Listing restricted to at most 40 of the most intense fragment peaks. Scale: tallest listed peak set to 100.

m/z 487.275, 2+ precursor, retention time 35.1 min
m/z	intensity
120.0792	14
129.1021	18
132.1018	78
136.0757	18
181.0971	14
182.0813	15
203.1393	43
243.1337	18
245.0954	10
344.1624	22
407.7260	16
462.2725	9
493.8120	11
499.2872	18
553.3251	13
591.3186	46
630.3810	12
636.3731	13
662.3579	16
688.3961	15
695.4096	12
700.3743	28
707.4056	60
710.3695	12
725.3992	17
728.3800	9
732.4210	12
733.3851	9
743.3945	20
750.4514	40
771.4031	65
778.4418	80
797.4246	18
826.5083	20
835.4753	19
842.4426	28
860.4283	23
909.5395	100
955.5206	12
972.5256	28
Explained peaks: y(1) 132.1018; b(2)-CH4SO 181.0971; y(2) 203.1393; b(2) 245.0954; b(3) 344.1624; b(5)-H2O 553.3251; y(6) 630.3810; b(6)-CH4SO 636.3731; b(6) 700.3743; b(7)-CH4SO 707.4056; b(7) 771.4031; b(8)-CH4SO 778.4418; y(8) 826.5083; b(8) 842.4426
Sequence: M(+15.99)PVKVEAAL
Match probability: 60%
Runners-up: M(+15.99)PVKVEAAI (confidence 40%)
Neutral mass: 972.535 Da

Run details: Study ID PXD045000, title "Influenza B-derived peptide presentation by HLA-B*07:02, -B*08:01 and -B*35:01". Species sampled: Homo sapiens. Sample details: strain: C1R.B*35:01; material: B-lymphoblastoid cells; genotype: transfected with HLA-B*35:01; treatment: uninfected; extract: HLA class I peptides immunopurified with W6/32 antibody; fraction: pool 8. Measurement was carried out with no protease digestion. MS/MS acquired on Q Exactive.